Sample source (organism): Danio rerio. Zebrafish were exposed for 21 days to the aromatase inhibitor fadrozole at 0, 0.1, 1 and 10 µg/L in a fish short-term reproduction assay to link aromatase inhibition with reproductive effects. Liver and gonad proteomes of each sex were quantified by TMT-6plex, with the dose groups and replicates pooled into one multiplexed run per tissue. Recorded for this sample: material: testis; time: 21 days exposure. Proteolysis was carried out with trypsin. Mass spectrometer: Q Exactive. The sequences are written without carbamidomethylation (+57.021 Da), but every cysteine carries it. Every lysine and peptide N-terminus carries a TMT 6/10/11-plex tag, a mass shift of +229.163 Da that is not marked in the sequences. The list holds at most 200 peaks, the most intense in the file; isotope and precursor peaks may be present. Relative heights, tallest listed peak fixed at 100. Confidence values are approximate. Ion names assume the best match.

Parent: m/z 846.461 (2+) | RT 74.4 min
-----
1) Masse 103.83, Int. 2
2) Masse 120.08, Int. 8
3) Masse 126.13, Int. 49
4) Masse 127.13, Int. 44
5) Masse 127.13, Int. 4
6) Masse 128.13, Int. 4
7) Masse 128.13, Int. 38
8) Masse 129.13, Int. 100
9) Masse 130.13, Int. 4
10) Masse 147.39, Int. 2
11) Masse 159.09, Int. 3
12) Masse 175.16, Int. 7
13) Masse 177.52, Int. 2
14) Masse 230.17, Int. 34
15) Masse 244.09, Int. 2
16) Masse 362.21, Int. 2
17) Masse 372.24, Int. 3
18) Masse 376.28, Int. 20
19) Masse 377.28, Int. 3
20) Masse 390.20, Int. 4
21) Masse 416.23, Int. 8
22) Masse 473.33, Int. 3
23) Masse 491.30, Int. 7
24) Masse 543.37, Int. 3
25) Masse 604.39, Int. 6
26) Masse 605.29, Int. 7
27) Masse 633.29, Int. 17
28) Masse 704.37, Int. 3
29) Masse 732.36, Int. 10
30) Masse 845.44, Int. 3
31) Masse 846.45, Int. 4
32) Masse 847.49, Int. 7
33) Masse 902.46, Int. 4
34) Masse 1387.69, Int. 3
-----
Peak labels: y1 = 376.28 | y2 = 491.30 | y3 = 604.39 | b1 = 390.20 | b3 = 633.29 | b4 = 732.36 | b6 = 902.46 | a1 = 362.21 | a3 = 605.29 | internal-NE = 244.09 | imm. W = 159.09 | tag ion = 230.17 | reporter = 126.13 | reporter = 127.13 | reporter = 127.13 | reporter = 128.13 | reporter = 128.13 | reporter = 129.13 | reporter = 130.13 | y1 isotope = 377.28
ID: CNEVIGWLDK - 99%
Elemental formula: C70[13C]8H124N16[15N]2O21S | Theoretical neutral mass: 1690.9118 Da | Intensity explained: 87% | Backbone bonds with an ion: 7 of 9 | Protein match: Heat shock cognate 71 kDa protein (hspa8, Q90473) | Organism: Danio rerio | Order not fixed by the main ion series: N2-E3, I5-G6